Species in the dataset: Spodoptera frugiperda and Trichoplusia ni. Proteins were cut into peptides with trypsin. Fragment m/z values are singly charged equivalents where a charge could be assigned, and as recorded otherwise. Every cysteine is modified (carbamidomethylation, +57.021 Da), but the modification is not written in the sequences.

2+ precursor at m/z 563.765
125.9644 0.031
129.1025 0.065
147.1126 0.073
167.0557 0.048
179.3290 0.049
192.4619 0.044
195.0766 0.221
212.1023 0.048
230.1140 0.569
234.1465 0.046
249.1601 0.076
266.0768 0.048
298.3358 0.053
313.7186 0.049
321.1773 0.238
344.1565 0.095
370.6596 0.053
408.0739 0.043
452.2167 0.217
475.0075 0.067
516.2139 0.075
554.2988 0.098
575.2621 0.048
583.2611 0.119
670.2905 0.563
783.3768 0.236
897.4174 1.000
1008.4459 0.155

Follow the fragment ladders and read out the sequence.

Precursor m/z 563.765, charge 2+, neutral mass 1125.515 Da.

Beginning at water plus a proton (19.018), read the y ions from the C-terminus:
y1 147.1126: +128.0948 = K
y2 234.1465: +87.0339 = S
y3 321.1773: +87.0308 = S
y4 452.2167: +131.0394 = M
y5 583.2611: +131.0444 = M
y6 670.2905: +87.0294 = S
y7 783.3768: +113.0863 = L/I
y8 897.4174: +114.0406 = N
Remaining mass between the last y ion and MH+: 229.11 = possibly Q + T (order not shown)

The b-ion series, read from the N-terminus, with a start of 1.007 (one proton):
b2 230.1140: +229.1067 = possibly Q + T (order not shown)
b3 344.1565: +114.0425 = N

Sequence with mass gaps: <gap 229.1067>NLSMMSSK. L = Leu or Ile.

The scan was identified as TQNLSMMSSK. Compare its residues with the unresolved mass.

TQ accounts for the 229.1067 gap (calc. 229.106).
Calculated mass 1125.516 Da; observed 1125.515 Da.

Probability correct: 99%
Peak identities: y1 at 147.1126, y2 at 234.1465, y3 at 321.1773, y4 at 452.2167, y5 at 583.2611, y6 at 670.2905, y7 at 783.3768, y8 at 897.4174, b2 at 230.1140, b3 at 344.1565, y1-H2O at 129.1025, y9-NH3 at 1008.4459, b2-H2O at 212.1023